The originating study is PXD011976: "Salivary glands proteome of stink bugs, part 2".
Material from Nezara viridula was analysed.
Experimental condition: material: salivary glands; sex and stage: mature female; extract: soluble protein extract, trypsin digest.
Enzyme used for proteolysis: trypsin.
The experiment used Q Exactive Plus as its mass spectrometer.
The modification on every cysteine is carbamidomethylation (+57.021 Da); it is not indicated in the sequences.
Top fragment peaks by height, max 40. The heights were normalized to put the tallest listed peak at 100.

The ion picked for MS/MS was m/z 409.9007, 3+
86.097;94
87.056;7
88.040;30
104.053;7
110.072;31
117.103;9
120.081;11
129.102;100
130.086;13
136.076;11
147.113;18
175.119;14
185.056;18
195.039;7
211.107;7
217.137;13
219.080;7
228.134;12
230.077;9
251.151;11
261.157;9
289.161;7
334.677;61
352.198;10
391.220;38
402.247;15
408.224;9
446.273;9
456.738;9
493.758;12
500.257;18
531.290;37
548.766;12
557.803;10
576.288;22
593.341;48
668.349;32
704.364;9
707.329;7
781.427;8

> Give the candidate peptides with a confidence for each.
LKVDNHLFNK (99%)

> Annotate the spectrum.
  147.11 y1
  261.16 y2
  408.22 y3
  493.76 y8++
  557.80 y9++
  129.10 y1-H2O
  130.09 y1-NH3
  86.10 Imm-L/I
  87.06 Imm-N
  88.04 Imm-D
  110.07 Imm-H
  120.08 Imm-F
Probable second peptide in the scan: DNSMIHELNR, charge 3, m/z 410.20; its peaks: y1 175.12, b2 230.08, y2 289.16, y3 402.25, y4 531.29, y5 668.35, y6 781.43